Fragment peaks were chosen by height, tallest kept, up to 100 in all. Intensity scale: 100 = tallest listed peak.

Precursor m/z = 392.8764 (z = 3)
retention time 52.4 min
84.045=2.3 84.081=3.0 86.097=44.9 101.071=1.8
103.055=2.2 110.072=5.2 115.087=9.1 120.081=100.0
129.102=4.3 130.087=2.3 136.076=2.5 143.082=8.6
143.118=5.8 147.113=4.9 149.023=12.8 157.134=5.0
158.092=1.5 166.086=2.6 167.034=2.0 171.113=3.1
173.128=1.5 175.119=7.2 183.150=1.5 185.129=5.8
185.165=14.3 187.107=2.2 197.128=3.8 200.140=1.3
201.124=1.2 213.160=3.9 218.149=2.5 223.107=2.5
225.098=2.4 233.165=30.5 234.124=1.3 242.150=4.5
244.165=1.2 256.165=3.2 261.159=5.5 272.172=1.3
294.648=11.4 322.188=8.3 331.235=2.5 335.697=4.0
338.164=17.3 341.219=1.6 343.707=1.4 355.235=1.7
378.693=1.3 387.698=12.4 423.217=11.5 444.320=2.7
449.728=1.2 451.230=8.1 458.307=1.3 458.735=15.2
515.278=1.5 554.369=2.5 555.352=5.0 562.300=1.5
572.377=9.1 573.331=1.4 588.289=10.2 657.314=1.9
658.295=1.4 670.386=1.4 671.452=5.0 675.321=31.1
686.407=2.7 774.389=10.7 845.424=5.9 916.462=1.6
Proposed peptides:
1. FLAAVSHEFR (secure, 99%)
Monoisotopic mass: 1175.6087 Da; Bonds covered: 9 of 9; Stretches of unproven order: none
Peak labels:
imm E-H2O: 84.045
imm L/I: 86.097
imm H: 110.072
AA-CO internal: 115.087
imm F: 120.081
AA internal: 143.082
AV-CO internal: 143.118
LA-CO internal: 157.134
y1-NH3: 158.092
AV internal: 171.113
y1: 175.119
LA internal: 185.129
VS internal: 187.107
SH internal: 225.098
a2: 233.165
AAV internal: 242.150
LAA internal: 256.165
b2: 261.159
y4++: 294.648
y2: 322.188
y5++: 338.164
LAAV internal: 355.235
y6-H2O++: 378.693
y6++: 387.698
y7++: 423.217
y8-H2O++: 449.728
y3: 451.230
y8++: 458.735
y9++: 515.278
y4: 588.289
y5-H2O: 657.314
y5-NH3: 658.295
y5: 675.321
y6: 774.389
y7: 845.424
y8: 916.462
Likely interfering peptide: LVQLLAK, 2+, precursor 392.77. Ions: y1 147.113, b2 213.160, y2 218.149, y3 331.235, b3 341.219, y4 444.320, y5 572.377

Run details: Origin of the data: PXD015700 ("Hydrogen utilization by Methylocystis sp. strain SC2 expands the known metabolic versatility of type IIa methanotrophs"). Origin (species): Methylocystis hydrogenophila. Enzyme: trypsin. Instrument of acquisition: Q Exactive.